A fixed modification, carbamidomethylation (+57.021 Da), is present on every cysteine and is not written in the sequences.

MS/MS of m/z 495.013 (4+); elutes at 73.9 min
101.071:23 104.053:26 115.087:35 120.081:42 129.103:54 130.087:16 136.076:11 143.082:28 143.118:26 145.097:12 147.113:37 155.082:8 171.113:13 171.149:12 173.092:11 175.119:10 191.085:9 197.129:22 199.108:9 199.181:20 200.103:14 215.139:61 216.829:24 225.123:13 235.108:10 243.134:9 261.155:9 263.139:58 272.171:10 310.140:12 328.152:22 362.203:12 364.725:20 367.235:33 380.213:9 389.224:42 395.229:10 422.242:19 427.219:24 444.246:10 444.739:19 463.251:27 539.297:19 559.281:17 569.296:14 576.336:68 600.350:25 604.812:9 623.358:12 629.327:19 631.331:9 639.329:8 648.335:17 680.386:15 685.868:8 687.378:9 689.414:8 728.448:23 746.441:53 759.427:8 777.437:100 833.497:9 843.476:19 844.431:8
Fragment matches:
ion	m/z
y1	147.11
y6	623.36
y7	680.39
y8	777.44
y8++	389.22
y11++	539.30
y12++	604.81
y13++	648.34
b2	143.08
b6	569.30
y1-H2O	129.10
y1-NH3	130.09
y9-NH3++	444.74
y13-H2O++	639.33
a2	115.09
int. PTE-H2O	310.14
int. PTE	328.15
int. PTEV	427.22
immonium Q	101.07
immonium M	104.05
Top candidate: AAPTEVLSMTAQPGPGHGKK - 0.90
PTMs: none
Monoisotopic mass: 1976.0149 Da
Share of listed intensity explained: 39%
Backbone bonds with an ion: 9 of 19
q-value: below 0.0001
Protein match: Phosphatidylinositol 4-phosphate 5-kinase type-1 gamma (PIP5K1C, O60331)
Protein's organism: Homo sapiens
Residues whose order the peaks leave open: P3-V6, T10-Q12, P15-K19
Likely also present: EIGILTTNK (2+), giving b2 243.13, y2 261.16, y3 362.20, y4 463.25, y5 576.34, y7 746.44

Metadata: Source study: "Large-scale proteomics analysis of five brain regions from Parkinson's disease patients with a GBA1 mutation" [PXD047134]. Sampled organism(s): Homo sapiens. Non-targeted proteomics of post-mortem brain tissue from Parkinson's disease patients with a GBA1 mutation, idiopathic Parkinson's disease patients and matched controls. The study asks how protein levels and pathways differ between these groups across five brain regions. The sample: material: brain tissue; clinical group: idiopathic Parkinson's disease. Enzymatic digestion was performed using trypsin. Run on Q Exactive HF, fragmented with HCD.